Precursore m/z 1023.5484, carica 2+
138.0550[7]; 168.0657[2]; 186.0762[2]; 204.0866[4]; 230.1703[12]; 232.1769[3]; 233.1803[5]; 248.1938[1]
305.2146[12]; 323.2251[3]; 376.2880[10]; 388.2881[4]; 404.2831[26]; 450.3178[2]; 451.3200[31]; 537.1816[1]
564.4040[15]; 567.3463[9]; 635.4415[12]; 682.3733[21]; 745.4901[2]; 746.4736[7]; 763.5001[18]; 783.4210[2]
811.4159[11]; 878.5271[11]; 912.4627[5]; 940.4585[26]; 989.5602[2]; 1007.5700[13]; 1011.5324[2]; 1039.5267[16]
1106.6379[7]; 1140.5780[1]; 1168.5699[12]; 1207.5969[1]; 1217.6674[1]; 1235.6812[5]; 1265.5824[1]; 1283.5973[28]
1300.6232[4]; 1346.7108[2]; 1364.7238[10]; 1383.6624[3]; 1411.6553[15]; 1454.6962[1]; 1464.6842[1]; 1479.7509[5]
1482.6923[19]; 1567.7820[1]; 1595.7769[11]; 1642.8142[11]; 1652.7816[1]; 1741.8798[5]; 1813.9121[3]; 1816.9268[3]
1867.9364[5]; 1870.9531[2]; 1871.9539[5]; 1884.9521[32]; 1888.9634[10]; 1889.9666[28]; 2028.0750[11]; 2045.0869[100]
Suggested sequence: (tmtpro)-VYDEEVEDQALK(tmtpro)
Assignment confidence: very high, 99%
Molecular formula: C78[13C]14H146N16[15N]4O31
Calculated mass: 2045.0814 Da
Mass error: +0.4 ppm
Intensity explained: 60%
Cleavages seen: 11 of 11
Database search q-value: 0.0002
Identified fragments: 451.3200 [y(1)+] | 1283.5973 [b(8)+] | 940.4585 [b(5)+] | 404.2831 [b(1)+] | 682.3733 [b(3)+] | 1482.6923 [b(10)+] | 763.5001 [y(4)+] | 1039.5267 [b(6)+] | 1411.6553 [b(9)+] | 564.4040 [y(2)+] | 1007.5700 [y(6)+] | 305.2146 [whole tag] | 1168.5699 [b(7)+] | 635.4415 [y(3)+] | 1595.7769 [b(11)+] | 878.5271 [y(5)+] | 811.4159 [b(4)+] | 1642.8142 [y(11)+] | 1364.7238 [y(9)+] | 376.2880 [a(1)+] | 567.3463 [b(2)+] | 746.4736 [y(4)-NH3+] | 1106.6379 [y(7)+] | 1479.7509 [y(10)+] | 912.4627 [a(5)+] | 1235.6812 [y(8)+] | 1383.6624 [a(9)+] | 1011.5324 [a(6)+] | 745.4901 [y(4)-H2O+] | 1346.7108 [y(9)-H2O+] | 989.5602 [y(6)-H2O+] | 783.4210 [a(4)+] | 1217.6674 [y(8)-H2O+] | 1464.6842 [b(10)-H2O+] | 1454.6962 [a(10)+] | 537.1816 [internal YDEE] | 1140.5780 [a(7)+] | 1265.5824 [b(8)-H2O+] | 1567.7820 [a(11)+]

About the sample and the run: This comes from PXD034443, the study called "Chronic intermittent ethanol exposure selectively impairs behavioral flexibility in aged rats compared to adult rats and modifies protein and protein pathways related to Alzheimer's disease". The analysed material came from Rattus norvegicus. Sample conditions: material: hippocampus; time: young adult (8 weeks old at start); tmt mix: ethanol gavage and water gavage rats; fraction: 11. For digestion, trypsin was used. What were the spectra measured on? Q Exactive HF.